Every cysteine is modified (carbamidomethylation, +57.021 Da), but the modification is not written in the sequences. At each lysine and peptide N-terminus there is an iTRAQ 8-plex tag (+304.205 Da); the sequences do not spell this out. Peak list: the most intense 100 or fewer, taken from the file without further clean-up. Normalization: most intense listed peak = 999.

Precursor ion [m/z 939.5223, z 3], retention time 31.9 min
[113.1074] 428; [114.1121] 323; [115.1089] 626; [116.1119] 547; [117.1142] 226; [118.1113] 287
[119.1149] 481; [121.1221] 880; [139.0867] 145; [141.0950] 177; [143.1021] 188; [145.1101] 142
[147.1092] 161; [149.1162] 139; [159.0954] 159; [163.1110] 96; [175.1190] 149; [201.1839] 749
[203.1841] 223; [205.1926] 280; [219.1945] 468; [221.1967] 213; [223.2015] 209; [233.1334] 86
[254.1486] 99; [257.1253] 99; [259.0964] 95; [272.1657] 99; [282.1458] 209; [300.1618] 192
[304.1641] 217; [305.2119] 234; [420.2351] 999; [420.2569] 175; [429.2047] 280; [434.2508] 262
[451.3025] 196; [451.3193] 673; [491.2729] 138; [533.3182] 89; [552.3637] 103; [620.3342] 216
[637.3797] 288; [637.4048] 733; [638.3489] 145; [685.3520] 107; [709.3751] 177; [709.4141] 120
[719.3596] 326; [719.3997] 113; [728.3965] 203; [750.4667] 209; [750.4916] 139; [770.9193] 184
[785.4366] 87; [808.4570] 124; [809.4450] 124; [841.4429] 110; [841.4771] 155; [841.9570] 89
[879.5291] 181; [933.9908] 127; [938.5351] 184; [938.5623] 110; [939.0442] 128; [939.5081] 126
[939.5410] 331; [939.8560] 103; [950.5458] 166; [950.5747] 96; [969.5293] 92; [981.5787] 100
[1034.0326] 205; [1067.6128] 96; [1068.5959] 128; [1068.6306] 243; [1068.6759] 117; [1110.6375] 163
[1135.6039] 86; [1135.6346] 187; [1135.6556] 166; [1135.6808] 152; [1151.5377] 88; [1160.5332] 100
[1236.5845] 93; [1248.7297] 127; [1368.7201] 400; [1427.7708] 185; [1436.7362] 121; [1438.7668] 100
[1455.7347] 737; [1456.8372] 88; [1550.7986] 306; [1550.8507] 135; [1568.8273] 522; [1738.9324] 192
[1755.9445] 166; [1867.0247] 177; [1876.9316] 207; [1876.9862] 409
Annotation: 451.3193 [y1]; 637.4048 [y2]; 750.4916 [y3]; 879.5291 [y4]; 950.5747 [y5]; 1135.6346 [y7]; 1248.7297 [y8]; 420.2351 [b1]; 981.5787 [b3]; 1110.6375 [b4]; 620.3342 [b5^2+]; 1368.7201 [b6]; 1455.7347 [b7]; 1568.8273 [b8]; 841.4429 [b9^2+]; 1738.9324 [b10]; 1867.0247 [b11]; 933.9908 [b11^2+]; 969.5293 [b12^2+]; 1034.0326 [b13^2+]; 719.3596 [b7-H2O^2+]; 1550.7986 [b8-H2O]; 257.1253 [GQA internal]; 305.2119 [cleaved tag]; 113.1074 [reporter ion]; 114.1121 [reporter ion]; 115.1089 [reporter ion]; 116.1119 [reporter ion]; 117.1142 [reporter ion]; 118.1113 [reporter ion]; 119.1149 [reporter ion]; 121.1221 [reporter ion]
Top candidate: DKEEEESLLGQAEIWK
Estimated confidence: confident
Mods: only the fixed ones
Chemical formula: C104[13C]21H202N29[15N]3O40
Error: +2.8 ppm
Intensity explained: 48%
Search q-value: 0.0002
Protein: O-methyltransferase domain-containing protein (Ahy_B08g093550, A0A444Y6D7)
Protein positions: 86-101
Taxon: Arachis hypogaea
Measured neutral mass: 2815.545 Da

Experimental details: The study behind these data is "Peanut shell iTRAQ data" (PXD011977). Sample origin: Arachis hypogaea. Sample details: run type: fraction series; material: shell; extract: high-pH reversed-phase peptide fraction; itraq channels: mixed treatment conditions. The proteins underwent trypsin digestion. Measurements were performed with TripleTOF 5600 as the instrument.